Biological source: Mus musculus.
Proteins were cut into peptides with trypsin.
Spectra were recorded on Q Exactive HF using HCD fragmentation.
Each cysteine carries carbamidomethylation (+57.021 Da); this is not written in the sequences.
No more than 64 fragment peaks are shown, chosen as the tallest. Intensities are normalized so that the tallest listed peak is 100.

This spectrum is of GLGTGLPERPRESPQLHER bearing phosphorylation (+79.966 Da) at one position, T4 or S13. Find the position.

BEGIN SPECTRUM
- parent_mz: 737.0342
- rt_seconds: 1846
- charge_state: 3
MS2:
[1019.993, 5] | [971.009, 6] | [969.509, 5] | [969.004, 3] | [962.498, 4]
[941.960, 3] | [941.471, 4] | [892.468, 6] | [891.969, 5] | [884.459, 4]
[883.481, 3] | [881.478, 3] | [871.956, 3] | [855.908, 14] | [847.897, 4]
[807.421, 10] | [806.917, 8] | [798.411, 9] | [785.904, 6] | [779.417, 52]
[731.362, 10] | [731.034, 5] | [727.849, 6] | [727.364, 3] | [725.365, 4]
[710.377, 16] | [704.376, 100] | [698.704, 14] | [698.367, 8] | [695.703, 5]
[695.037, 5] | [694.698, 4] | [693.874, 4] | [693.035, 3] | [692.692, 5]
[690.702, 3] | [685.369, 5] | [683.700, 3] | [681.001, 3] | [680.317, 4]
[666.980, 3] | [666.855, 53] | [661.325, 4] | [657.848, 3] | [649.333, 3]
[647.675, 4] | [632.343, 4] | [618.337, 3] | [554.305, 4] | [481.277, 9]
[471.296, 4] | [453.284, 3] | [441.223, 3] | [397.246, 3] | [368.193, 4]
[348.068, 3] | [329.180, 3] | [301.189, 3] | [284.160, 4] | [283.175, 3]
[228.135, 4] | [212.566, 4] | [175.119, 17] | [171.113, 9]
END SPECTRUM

Looking at b12++ at 632.343, y13++ at 855.908 and b9 at 881.478, the match is with S13, not with T4. The site is S13: GLGTGLPERPRES(+79.97)PQLHER.

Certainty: 0.99
Ion assignments: b2 171.113, y1 175.119, b3 228.135, a4 301.189, b4 329.180, b5-H2O 368.193, y3 441.223, b6-H2O 481.277, y4 554.305, b12++ 632.343, y16+++ 661.325, b13-H3PO4++ 666.855, y11-H3PO4++ 693.874, precursor-H3PO4+++ 704.376, precursor-H2O+++ 731.034, precursor-NH3+++ 731.362, y6 779.417, y13-H3PO4++ 806.917, y13-H3PO4++ isotope 807.421, y13++ 855.908, b9 881.478, y15-H3PO4++ 891.969, y15-H3PO4++ isotope 892.468, b18-H3PO4++ 969.004, b18-H3PO4++ isotope 969.509, y17-H3PO4++ 971.009, y17++ 1019.993